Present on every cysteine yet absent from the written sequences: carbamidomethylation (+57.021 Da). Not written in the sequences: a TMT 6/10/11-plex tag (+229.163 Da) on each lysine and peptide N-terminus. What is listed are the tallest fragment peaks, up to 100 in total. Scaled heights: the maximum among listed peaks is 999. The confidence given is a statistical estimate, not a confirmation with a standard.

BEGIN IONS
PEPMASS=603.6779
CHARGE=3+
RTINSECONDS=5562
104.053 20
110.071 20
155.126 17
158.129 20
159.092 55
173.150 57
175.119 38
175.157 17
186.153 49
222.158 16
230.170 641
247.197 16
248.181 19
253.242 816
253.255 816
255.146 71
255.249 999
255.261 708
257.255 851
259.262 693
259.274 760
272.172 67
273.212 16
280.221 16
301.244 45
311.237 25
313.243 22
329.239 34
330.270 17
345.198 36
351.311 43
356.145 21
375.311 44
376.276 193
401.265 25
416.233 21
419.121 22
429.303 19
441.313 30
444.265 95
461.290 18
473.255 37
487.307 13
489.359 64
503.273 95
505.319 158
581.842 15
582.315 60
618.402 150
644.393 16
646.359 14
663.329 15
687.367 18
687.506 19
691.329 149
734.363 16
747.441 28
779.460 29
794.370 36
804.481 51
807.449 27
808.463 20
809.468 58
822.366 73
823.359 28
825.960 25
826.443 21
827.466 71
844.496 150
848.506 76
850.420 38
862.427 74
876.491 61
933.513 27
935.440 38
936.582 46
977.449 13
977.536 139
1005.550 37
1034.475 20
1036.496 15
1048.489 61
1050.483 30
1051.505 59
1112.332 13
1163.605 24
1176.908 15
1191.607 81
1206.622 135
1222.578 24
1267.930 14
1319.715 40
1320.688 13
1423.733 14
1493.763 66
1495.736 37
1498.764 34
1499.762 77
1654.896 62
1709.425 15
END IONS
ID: KCEEWIEK - strong, 90%
Monoisotopic mass: 1808.0111 Da
Share of listed intensity explained: 16%
Cleavages seen: 6 of 7
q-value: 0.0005
From protein: Transmembrane protein 143 (MGAL_10B009482, A0A8B6FQ82)
Location: 450-457
Taxon: Mytilus galloprovincialis
Order not fixed by the main ion series: C2-E3
Ion assignments:
159.092 → W immonium
230.170 → intact tag
376.276 → y1
487.307 → y2-H2O
503.273 → b4^2
505.319 → y2
618.402 → y3
804.481 → y4
848.506 → a3
876.491 → b3
933.513 → y5
1005.550 → b4
1191.607 → b5
1222.578 → y7
Probable second peptide in the scan: DQMSMIPR/2 at m/z 603.81, with y1 175.119, y2 272.172, b2 473.255, b4 691.329, y6 734.363, b5 822.366, y7 862.427

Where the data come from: The sample comes from Mytilus galloprovincialis. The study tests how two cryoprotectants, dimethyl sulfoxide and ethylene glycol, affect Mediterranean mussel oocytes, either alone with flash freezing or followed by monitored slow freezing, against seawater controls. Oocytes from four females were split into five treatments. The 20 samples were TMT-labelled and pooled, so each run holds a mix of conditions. Proteolytic enzyme: trypsin. These spectra were measured on LTQ Orbitrap Elite.